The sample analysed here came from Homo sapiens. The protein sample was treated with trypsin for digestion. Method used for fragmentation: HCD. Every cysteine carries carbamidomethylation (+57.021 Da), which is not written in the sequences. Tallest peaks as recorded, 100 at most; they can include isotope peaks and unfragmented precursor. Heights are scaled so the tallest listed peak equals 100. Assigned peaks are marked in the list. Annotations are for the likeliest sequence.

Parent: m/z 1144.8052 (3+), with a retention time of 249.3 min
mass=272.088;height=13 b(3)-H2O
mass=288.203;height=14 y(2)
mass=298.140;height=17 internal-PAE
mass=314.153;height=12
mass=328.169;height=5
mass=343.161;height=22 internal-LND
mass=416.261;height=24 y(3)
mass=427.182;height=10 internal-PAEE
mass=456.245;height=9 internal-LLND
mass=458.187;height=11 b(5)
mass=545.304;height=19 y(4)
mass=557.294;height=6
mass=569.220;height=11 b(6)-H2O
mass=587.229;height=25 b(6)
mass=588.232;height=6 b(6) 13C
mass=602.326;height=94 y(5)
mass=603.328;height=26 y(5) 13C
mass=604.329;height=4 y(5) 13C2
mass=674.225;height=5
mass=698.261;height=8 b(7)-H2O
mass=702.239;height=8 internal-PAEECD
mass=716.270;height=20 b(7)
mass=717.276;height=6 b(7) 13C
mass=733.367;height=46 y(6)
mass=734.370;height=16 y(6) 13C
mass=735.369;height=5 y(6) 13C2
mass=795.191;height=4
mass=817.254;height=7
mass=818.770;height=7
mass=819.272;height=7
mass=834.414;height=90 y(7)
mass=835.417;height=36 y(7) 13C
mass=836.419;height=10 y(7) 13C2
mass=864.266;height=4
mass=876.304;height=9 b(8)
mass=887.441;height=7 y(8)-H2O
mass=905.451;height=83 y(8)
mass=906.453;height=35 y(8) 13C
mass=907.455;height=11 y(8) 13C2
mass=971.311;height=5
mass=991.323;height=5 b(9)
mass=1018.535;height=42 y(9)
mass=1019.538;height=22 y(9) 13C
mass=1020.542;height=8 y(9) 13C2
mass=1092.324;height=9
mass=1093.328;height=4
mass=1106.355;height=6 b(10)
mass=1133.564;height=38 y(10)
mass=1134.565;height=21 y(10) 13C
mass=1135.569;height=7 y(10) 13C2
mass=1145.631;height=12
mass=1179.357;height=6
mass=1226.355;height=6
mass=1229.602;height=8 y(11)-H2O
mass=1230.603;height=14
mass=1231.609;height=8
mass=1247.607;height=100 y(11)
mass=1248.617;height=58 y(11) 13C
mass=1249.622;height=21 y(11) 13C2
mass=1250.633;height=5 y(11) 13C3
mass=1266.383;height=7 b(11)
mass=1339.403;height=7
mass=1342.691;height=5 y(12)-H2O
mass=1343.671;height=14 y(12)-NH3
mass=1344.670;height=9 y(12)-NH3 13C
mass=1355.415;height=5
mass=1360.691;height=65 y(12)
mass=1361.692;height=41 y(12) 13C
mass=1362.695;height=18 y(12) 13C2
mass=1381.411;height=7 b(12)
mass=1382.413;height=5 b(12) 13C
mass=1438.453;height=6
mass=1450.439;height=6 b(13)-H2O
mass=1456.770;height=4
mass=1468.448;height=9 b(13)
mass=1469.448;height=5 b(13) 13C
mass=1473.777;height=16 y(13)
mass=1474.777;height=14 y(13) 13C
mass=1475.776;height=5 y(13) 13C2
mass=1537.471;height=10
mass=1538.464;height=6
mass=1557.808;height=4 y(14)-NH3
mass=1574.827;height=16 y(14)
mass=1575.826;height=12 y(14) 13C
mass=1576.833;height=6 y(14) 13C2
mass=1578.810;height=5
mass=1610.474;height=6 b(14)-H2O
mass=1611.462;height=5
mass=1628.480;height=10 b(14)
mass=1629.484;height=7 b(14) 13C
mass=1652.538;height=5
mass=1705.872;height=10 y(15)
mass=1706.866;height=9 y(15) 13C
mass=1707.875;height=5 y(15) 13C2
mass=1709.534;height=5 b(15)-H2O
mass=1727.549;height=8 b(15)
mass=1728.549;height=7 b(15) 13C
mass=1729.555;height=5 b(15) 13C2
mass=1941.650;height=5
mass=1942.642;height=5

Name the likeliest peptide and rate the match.
#1 DSSPAEECDDCDSCVMTLLNDLATMGEQLR | confident, 99%